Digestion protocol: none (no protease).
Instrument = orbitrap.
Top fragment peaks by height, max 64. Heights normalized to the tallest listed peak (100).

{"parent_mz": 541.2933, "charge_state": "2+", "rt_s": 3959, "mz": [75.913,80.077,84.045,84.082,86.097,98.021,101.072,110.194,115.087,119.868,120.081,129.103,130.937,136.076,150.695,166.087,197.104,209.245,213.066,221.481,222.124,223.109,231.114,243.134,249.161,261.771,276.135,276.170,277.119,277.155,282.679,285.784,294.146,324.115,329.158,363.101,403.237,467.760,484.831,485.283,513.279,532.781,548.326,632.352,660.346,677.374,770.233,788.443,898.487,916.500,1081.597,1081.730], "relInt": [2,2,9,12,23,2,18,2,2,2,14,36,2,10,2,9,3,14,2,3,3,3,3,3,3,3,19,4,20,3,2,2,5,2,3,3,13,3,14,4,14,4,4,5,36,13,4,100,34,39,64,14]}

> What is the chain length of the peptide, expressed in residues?
Residues: 9.

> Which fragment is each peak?
166.087: y_1
294.146: y_2
329.158: b_3
513.279: b_5
660.346: b_6
788.443: b_7
916.500: b_8
276.135: y_2-H2O
277.119: y_2-NH3
197.104: b_2-NH3
898.487: b_8-H2O
485.283: a_5
632.352: a_6
532.781: precursor-NH3^2+
276.170: internal FK
84.045: Imm-Q-NH3
84.082: Imm-K-NH3
86.097: Imm-L/I
101.072: Imm-Q
120.081: Imm-F

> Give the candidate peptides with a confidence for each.
GRDAIFKQF [99%]

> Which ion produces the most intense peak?
Peak at m/z 788.443, assigned b_7: the first 7 residues (GRDAIFK), charge 1+.